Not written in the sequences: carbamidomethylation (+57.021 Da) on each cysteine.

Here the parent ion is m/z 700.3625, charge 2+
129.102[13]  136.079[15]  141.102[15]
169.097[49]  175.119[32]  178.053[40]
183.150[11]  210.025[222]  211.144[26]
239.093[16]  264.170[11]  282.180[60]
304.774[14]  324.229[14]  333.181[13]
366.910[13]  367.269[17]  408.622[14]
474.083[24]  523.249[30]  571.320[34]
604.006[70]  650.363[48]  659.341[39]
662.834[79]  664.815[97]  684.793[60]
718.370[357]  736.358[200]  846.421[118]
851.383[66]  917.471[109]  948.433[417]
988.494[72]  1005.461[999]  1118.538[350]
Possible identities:
- APLLGPDGGVSSSSR | 99%
Modified residues: none
Precursor mass error: +0.1 ppm
From protein: t-SNARE coiled-coil homology domain-containing protein (CHLRE_01g010700v5, A0A2K3E5E3)
Protein's organism: Chlamydomonas reinhardtii
Precursor neutral mass: 1398.710 Da
Residues whose order the peaks leave open: A1-P2, G8-V10
Assignments:
129.102[13] [unassigned]  136.079[15] [unassigned]  141.102[15] [a2]
169.097[49] [b2]  175.119[32] [y1]  178.053[40] [unassigned]
183.150[11] [int(PL-CO)]  210.025[222] [unassigned]  211.144[26] [int(PL)]
239.093[16] [unassigned]  264.170[11] [b3-H2O]  282.180[60] [b3]
304.774[14] [unassigned]  324.229[14] [int(PLL)]  333.181[13] [unassigned]
366.910[13] [unassigned]  367.269[17] [unassigned]  408.622[14] [unassigned]
474.083[24] [unassigned]  523.249[30] [y5]  571.320[34] [unassigned]
604.006[70] [unassigned]  650.363[48] [unassigned]  659.341[39] [unassigned]
662.834[79] [unassigned]  664.815[97] [unassigned]  684.793[60] [unassigned]
718.370[357] [unassigned]  736.358[200] [y8]  846.421[118] [unassigned]
851.383[66] [y9]  917.471[109] [unassigned]  948.433[417] [y10]
988.494[72] [unassigned]  1005.461[999] [y11]  1118.538[350] [y12]

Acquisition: Sample organism: Chlamydomonas reinhardtii. Proteins were proteolysed with trypsin. The mass spectrometer used for acquisition was Q Exactive HF.